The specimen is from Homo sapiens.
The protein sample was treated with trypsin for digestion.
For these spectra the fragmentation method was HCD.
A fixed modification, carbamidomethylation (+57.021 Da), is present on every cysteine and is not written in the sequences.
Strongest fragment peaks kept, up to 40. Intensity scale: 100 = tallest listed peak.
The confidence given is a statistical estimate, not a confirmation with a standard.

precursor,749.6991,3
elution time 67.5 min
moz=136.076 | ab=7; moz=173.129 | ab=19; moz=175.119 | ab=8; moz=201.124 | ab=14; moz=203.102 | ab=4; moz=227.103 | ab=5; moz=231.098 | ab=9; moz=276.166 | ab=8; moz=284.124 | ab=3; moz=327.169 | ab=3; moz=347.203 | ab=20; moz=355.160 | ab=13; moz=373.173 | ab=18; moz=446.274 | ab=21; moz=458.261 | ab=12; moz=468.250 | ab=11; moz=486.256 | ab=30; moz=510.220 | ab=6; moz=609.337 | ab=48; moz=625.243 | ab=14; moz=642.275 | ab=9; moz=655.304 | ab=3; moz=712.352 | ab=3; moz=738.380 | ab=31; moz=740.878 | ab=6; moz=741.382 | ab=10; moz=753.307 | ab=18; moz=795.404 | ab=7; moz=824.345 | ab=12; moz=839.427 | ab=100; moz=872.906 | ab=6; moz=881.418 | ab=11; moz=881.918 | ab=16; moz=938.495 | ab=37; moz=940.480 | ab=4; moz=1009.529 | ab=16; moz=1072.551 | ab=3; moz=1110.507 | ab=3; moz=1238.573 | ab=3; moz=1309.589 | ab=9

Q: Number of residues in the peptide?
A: Its length is 21 residues.

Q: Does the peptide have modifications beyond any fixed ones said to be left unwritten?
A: No, none to report.

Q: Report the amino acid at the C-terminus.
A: Arginine, symbol R.

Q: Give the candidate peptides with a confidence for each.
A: SLGDLPEGPEDQAVTEYVATR
Match confidence: 99%

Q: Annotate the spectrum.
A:
- 175.119: y1
- 276.166: y2
- 347.203: y3
- 446.274: y4
- 609.337: y5
- 738.380: y6
- 839.427: y7
- 938.495: y8
- 1009.529: y9
- 881.418: y16^2
- 201.124: b2
- 373.173: b4
- 486.256: b5
- 712.352: b7
- 1110.507: b11
- 1309.589: b13
- 872.906: y16-NH3^2
- 355.160: b4-H2O
- 468.250: b5-H2O
- 173.129: a2
- 458.261: a5
- 203.102: int. TE-CO
- 227.103: int. PE
- 231.098: int. TE
- 284.124: int. PEG
- 510.220: int. PEGPE
- 625.243: int. PEGPED
- 136.076: Imm-Y
- 881.918: y16^2 M+1

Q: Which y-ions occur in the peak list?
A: y1, y2, y3, y4, y5, y6, y7, y8, y9 and y16.

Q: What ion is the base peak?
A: m/z: 839.427 | Ion: y7 | Description: the last 7 residues (TEYVATR), charge 1+

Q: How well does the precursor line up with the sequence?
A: The mass error is +2.3 ppm, as the calculated m/z is 749.6974.